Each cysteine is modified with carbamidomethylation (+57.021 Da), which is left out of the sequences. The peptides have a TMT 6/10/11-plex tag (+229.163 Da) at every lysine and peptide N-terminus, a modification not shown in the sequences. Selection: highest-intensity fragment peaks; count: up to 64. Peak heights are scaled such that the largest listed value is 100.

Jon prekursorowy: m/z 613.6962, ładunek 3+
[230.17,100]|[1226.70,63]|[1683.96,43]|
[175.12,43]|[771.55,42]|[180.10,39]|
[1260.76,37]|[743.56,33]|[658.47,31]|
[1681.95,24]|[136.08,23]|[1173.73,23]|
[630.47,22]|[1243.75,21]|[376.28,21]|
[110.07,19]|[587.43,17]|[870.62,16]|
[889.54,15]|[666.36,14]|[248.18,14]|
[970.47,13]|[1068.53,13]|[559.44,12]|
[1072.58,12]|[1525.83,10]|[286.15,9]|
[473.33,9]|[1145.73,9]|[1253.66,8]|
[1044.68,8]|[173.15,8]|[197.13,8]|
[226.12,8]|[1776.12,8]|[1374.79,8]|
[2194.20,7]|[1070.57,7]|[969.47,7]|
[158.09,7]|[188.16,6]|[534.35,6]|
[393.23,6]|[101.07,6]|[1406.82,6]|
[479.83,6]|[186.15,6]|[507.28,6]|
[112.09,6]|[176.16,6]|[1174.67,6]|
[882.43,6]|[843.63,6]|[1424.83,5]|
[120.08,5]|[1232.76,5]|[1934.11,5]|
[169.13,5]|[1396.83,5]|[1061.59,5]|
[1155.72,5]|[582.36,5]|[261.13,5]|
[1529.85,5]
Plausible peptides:
1. KALVSSESYLQR	99%
Mods: only the fixed ones | Monoisotopic mass: 1838.0667 Da | Backbone bonds with an ion: 9 of 11 | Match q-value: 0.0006 | Protein: Rho guanine nucleotide exchange factor 5 (ARHGEF5, Q12774) | Order not fixed by the main ion series: Y9-Q11
Annotation: 101.07 immonium Q; 112.09 immonium R-NH3; 136.08 immonium Y; 158.09 y1-NH3; 175.12 y1; 230.17 whole tag; 286.15 y2-NH3; 559.44 a1; 587.43 b1; 630.47 a2; 658.47 b2; 666.36 y5; 743.56 a3; 771.55 b3; 870.62 b4; 882.43 y7; 969.47 y8; 1044.68 b6; 1068.53 y9; 1145.73 a7; 1155.72 b7-H2O; 1173.73 b7; 1232.76 a8; 1260.76 b8

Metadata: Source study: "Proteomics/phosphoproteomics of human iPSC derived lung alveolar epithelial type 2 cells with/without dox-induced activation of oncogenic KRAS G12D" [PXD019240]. Taxon: Homo sapiens. Experimental condition: strain: iPSC line with NKX2-1 GFP and SFTPC tdTomato reporters; material: iPSC-derived alveolar epithelial type 2 cells; genotype: doxycycline-inducible KRAS G12D in AAVS1; extract: whole proteome; tmt mix: doxycycline vs vehicle. Proteins were subjected to digestion with trypsin. MS/MS acquired on Q Exactive HF-X. Fragments with a clear isotope pattern were recalculated as singly charged ions.